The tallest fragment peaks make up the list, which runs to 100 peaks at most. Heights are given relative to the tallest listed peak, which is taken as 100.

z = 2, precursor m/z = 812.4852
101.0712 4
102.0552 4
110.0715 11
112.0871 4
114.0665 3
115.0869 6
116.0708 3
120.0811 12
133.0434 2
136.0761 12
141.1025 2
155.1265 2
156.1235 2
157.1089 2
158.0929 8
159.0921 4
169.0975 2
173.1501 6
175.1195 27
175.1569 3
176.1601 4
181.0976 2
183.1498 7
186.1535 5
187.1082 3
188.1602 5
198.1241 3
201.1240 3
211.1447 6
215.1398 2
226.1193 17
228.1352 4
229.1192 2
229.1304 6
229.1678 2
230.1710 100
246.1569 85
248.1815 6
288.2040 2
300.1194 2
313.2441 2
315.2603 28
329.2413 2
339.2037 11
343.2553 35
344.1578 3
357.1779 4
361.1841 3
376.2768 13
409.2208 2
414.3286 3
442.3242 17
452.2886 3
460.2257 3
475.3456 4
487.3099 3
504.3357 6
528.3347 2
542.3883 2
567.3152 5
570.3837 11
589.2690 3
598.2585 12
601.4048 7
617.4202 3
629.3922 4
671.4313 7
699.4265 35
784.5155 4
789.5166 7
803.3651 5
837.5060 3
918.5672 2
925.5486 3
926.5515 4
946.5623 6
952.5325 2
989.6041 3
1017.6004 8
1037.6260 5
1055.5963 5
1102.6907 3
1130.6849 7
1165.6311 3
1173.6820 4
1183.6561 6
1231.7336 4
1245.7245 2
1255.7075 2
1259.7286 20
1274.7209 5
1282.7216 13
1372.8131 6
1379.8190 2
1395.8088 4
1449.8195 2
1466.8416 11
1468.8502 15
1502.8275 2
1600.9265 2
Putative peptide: [+229.1629]-IVQELPQLLDAR
Confidence: 99%
Mods: a TMT 6/10/11-plex tag on the N-terminus; Chemical formula: C70[13C]4H127N18[15N]O21; Calculated monoisotopic mass: 1622.9558 Da; Matched intensity: 53%; Backbone bonds with an ion: 8 of 11; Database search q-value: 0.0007; Source protein: Neutral cholesterol ester hydrolase 1 (NCEH1, Q6PIU2); Residues: 312-323; Taxon: Homo sapiens; Precursor neutral mass: 1622.956 Da; Residues whose order the peaks leave open: L5-Q7
Fragment ions: 101.0712 [immonium Q], 102.0552 [immonium E], 112.0871 [immonium R-NH3], 157.1089 [y1-H2O], 158.0929 [y1-NH3], 175.1195 [y1], 229.1304 [y2-NH3], 230.1710 [intact tag], 246.1569 [y2], 315.2603 [a1], 339.2037 [internal LPQ], 343.2553 [b1], 344.1578 [y3-NH3], 357.1779 [internal VQE], 361.1841 [y3], 414.3286 [a2], 442.3242 [b2], 452.2886 [internal LPQL], 542.3883 [a3], 567.3152 [internal PQLLD], 570.3837 [b3], 671.4313 [a4], 699.4265 [b4], 925.5486 [y8], 1037.6260 [b7], 1165.6311 [y10-NH3]

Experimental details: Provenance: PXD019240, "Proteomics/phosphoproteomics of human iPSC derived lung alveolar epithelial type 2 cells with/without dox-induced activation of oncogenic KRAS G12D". The sample was sourced from Homo sapiens. Conditions of this sample: strain: iPSC line with NKX2-1 GFP and SFTPC tdTomato reporters; material: iPSC-derived alveolar epithelial type 2 cells; genotype: doxycycline-inducible KRAS G12D in AAVS1; extract: whole proteome; tmt mix: doxycycline vs vehicle. Digestion was done with trypsin. The spectra were recorded on Q Exactive HF-X. Peaks come from MaxQuant's processed lists, in which most multiply charged fragments are given as 1+.